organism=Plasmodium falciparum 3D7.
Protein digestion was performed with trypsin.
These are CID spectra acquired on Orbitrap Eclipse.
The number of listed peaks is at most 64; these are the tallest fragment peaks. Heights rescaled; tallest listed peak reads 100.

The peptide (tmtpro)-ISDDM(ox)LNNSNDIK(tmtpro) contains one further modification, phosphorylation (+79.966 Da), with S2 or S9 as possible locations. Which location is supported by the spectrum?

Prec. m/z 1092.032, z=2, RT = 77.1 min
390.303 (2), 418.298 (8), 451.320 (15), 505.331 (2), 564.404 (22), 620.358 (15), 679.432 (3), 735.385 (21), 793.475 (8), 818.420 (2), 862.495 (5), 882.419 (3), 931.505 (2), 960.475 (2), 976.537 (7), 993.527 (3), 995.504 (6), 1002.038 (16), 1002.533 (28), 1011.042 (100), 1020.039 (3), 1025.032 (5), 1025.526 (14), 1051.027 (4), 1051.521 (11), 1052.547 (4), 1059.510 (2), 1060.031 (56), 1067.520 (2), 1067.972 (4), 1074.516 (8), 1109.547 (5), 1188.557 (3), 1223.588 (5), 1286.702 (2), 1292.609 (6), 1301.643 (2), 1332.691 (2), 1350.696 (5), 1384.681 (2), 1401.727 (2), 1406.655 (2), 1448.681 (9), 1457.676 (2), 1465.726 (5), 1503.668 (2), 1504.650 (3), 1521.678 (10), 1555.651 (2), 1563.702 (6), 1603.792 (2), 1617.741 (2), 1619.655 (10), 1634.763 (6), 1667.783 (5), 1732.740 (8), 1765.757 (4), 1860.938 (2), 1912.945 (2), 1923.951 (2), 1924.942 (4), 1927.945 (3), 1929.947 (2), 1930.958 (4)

Take b3+ at 620.358, b4+ at 735.385 and y9+ at 1448.681: this evidence fits S9 and not S2. The residue carrying it is S9: (tmtpro)-ISDDM(ox)LNNS(ph)NDIK(tmtpro).

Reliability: 0.99
Peak annotations: 390.303 a1+ | 418.298 b1+ | 451.320 y1+ | 505.331 b2+ | 564.404 y2+ | 620.358 b3+ | 679.432 y3+ | 735.385 b4+ | 793.475 y4+ | 818.420 b5-CH4SO+ | 862.495 y5-H3PO4+ | 882.419 b5+ | 931.505 b6-CH4SO+ | 960.475 y5+ | 976.537 y6-H3PO4+ | 995.504 b6+ | 1060.031 precursor-CH4SO++ | 1074.516 y6+ | 1109.547 b7+ | 1188.557 y7+ | 1223.588 b8+ | 1292.609 b9-H3PO4+ | 1301.643 y8+ | 1350.696 y9-H3PO4+ | 1384.681 y9-CH4SO+ | 1406.655 b10-H3PO4+ | 1448.681 y9+ | 1465.726 y10-H3PO4+ | 1521.678 b11-H3PO4+ | 1555.651 b11-CH4SO+ | 1563.702 y10+ | 1619.655 b11+ | 1634.763 b12-H3PO4+ | 1667.783 y12-H3PO4+ | 1732.740 b12+ | 1765.757 y12+